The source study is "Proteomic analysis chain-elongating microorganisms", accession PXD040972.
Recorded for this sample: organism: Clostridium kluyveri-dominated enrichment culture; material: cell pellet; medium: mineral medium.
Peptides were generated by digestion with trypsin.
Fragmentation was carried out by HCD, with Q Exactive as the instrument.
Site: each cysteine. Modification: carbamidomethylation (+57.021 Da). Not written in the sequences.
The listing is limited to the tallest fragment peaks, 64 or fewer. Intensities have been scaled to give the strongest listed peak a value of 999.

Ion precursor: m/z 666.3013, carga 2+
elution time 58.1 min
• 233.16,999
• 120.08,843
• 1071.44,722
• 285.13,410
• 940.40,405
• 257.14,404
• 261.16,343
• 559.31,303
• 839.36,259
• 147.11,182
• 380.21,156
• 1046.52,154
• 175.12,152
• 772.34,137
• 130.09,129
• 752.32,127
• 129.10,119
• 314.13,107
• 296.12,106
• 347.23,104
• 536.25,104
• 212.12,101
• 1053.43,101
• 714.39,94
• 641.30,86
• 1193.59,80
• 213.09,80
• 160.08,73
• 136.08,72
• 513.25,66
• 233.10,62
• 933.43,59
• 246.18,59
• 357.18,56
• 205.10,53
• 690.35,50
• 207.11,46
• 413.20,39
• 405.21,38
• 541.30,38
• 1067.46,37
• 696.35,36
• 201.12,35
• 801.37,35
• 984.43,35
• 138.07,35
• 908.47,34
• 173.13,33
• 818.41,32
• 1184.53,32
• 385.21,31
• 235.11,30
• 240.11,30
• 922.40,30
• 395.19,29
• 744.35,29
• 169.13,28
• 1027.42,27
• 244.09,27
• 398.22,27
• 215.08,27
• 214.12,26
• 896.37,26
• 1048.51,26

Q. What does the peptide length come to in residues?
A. 11 residues long.

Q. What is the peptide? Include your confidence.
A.
1. FIMTSSEMTER	0.99

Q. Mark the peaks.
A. 120.08 is imm. F | 175.12 is y1 | 205.10 is int MT-CO | 215.08 is int MT-H2O | 233.10 is int MT | 233.16 is a2 | 261.16 is b2 | 405.21 is y3 | 536.25 is y4 | 752.32 is y6 | 839.36 is y7 | 922.40 is y8-H2O | 940.40 is y8 | 1053.43 is y9-H2O | 1071.44 is y9 | 1184.53 is y10
Probable second peptide in the scan: HFLDQMPDTVK (2+), giving 147.11 is y1 | 246.18 is y2 | 285.13 is b2 | 347.23 is y3 | 398.22 is b3 | 513.25 is b4 | 559.31 is y5 | 641.30 is b5 | 690.35 is y6 | 772.34 is b6 | 818.41 is y7 | 933.43 is y8 | 984.43 is b8 | 1046.52 is y9 | 1193.59 is y10